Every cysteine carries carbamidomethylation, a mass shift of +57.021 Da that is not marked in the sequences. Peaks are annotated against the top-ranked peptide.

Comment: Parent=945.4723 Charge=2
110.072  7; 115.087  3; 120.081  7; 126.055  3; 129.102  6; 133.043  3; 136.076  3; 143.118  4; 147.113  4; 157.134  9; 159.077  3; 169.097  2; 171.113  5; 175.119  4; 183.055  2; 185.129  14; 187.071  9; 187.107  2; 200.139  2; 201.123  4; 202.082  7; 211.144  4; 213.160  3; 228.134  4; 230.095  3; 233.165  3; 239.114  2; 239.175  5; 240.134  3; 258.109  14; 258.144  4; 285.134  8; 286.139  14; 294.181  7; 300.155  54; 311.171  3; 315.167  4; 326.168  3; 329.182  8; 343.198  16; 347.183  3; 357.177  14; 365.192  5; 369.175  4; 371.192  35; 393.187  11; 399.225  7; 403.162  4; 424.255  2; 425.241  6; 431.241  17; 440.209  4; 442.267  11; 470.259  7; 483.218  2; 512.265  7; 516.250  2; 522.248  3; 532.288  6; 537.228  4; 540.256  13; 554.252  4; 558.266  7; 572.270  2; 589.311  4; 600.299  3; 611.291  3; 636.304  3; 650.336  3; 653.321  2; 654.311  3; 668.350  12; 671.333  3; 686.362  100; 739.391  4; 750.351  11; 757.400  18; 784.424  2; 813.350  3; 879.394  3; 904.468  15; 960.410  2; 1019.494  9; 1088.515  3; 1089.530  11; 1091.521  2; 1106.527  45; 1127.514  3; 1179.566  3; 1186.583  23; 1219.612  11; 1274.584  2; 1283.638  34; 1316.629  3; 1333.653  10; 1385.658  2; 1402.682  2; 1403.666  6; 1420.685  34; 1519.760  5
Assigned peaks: {"y1": 147.113, "y2": 294.181, "y3": 431.241, "y4": 532.288, "y5": 589.311, "y6": 686.362, "y7": 757.400, "y8": 904.468, "y9": 1019.494, "y10": 1106.527, "y11": 1219.612, "y12": 1333.653, "y13": 1420.685, "y14": 1519.760, "b2": 185.129, "b3": 300.155, "b4": 371.192, "b5": 470.259, "b7": 671.333, "b8": 784.424, "y1-H2O": 129.102, "y6-H2O": 668.350, "y7-H2O": 739.391, "y10-H2O": 1088.515, "y12-NH3": 1316.629, "y13-H2O": 1402.682, "y13-NH3": 1403.666, "b7-H2O": 653.321, "b7-NH3": 654.311, "b12-H2O": 1186.583, "a2": 157.134, "a4": 343.198, "a5": 442.267, "int. AV-CO": 143.118, "int. GT": 159.077, "int. AP": 169.097, "int. AV": 171.113, "int. AD": 187.071, "int. VS": 187.107, "int. NI-CO": 200.139, "int. IS": 201.123, "int. SN": 202.082, "int. NI": 228.134, "int. TH": 239.114, "int. AVS-H2O": 240.134, "int. ADA": 258.109, "int. AVS": 258.144, "int. HF": 285.134, "int. DAV": 286.139, "int. SNI": 315.167, "int. ADAV": 357.177, "int. PGTH": 393.187, "int. PGTHF": 540.256, "immonium H": 110.072, "immonium F": 120.081}
Candidates, best first:
  LADAVSNISDFAPGTHFK	99%
Molecular formula: C85H128N22O27; Precursor mass error: -1.0 ppm; Explained intensity: 76%; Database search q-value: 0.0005; Protein's organism: Spodoptera frugiperda; Order taken from the database: L1-A2

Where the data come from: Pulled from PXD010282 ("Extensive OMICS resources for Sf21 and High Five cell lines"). The study covers Spodoptera frugiperda and Trichoplusia ni. The sample: strain: Sf21; material: cells; extract: tryptic peptides, high pH reversed-phase prefractionated; method: MaxQuant Andromeda peak list, HCD FTMS. Enzyme used for proteolysis: trypsin. Note that fragments of known charge are reported as if singly charged.